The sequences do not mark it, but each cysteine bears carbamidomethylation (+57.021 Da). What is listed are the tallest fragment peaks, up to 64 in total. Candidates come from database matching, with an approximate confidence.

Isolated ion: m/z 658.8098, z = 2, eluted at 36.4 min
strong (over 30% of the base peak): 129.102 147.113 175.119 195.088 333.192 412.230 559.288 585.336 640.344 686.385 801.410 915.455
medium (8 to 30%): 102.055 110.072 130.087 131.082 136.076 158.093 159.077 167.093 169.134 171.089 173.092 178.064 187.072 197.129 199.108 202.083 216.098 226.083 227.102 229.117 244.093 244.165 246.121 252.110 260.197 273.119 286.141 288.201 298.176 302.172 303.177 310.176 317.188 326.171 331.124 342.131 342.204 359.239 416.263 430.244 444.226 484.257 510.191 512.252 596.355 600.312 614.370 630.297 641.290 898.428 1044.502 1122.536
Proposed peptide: ASNENDTPEALR
Estimated probability: 0.99
Modifications: none | Error: +3.5 ppm | Cleavages seen: 9 of 11 | From protein: Protein transport protein SEC23 (sec-23, Q9U2Z1) | Position in protein: 591-602
Marked peaks:
585.336	y5
175.119	y1
686.385	y6
915.455	y8
801.410	y7
359.239	y3
1044.502	y9
159.077	b2
288.201	y2
331.124	int SNE
102.055	immonium E
131.082	a2
158.093	y1-NH3
898.428	y8-NH3
273.119	b3

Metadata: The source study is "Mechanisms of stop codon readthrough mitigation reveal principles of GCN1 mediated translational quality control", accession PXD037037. Organisms in this study: Caenorhabditis elegans and Homo sapiens. Digestion enzyme: trypsin. Setup: Q Exactive HF, HCD.